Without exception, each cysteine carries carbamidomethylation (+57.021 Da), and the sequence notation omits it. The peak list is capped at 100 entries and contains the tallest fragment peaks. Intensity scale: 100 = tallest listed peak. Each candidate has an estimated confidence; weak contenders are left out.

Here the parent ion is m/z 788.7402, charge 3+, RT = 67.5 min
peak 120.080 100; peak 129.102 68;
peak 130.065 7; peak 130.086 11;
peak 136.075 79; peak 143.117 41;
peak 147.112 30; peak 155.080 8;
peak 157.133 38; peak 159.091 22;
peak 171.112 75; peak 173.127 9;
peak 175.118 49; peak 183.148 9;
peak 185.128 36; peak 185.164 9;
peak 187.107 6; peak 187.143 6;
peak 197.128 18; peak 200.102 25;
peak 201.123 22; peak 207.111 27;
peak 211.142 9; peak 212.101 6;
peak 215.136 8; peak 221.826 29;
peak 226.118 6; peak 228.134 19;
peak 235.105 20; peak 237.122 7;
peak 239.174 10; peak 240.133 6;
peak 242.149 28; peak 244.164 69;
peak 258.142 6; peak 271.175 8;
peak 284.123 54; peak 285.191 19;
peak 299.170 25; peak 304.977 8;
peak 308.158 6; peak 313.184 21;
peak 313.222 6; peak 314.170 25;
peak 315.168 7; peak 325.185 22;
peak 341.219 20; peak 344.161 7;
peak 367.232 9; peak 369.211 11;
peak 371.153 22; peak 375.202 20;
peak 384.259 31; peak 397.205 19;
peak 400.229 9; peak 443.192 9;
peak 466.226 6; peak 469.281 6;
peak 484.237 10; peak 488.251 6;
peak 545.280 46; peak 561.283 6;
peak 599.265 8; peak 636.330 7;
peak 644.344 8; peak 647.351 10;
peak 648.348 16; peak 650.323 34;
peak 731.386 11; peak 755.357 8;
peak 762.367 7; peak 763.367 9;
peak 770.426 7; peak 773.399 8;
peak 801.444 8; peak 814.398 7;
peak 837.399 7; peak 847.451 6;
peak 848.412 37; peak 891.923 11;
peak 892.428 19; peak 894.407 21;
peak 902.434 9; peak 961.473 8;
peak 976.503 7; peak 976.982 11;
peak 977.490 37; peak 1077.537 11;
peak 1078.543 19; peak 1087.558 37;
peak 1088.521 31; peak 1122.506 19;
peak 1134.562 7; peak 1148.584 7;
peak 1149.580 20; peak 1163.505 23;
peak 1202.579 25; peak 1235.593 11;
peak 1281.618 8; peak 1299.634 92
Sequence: VAAGLGLSPADLPN(+0.98)GKEEVPICR (0.98)
Modifications: deamidation on N14
Chemical formula: C102H170N28O34S
Share of listed intensity explained: 41%
Protein's organism: Mus musculus
Order taken from the database: V1-A2, P9-L12, G15-K16, P20-C22
Fragment matches:
* 175.118 = y1
* 545.280 = y4
* 644.344 = y5
* 773.399 = y6
* 902.434 = y7
* 1087.558 = y9
* 1202.579 = y10
* 1299.634 = y11
* 650.323 = y11++
* 848.412 = y15++
* 891.923 = y16++
* 976.982 = y18++
* 171.112 = b2
* 242.149 = b3
* 299.170 = b4
* 469.281 = b6
* 314.170 = y5-NH3++
* 1281.618 = y11-H2O
* 755.357 = y13-H2O++
* 143.117 = a2
* 271.175 = a4
* 200.102 = internal-AAG
* 228.134 = internal-GLG
* 240.133 = internal-GLS-H2O
* 258.142 = internal-GLS
* 284.123 = internal-PAD
* 313.184 = internal-AAGL
* 341.219 = internal-GLGL
* 369.211 = internal-LSPA
* 371.153 = internal-SPAD
* 397.205 = internal-PADL
* 892.428 = y16++ 13C

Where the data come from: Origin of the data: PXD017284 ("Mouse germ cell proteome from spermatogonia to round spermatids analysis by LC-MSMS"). The sample originates from Mus musculus. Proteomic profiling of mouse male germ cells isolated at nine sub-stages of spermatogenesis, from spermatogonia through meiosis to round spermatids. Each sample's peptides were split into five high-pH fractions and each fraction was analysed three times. The sample: material: male germ cells; fraction: fraction 2. The sample was digested using trypsin. Peptides were fragmented with HCD and the spectra were recorded on Q Exactive HF.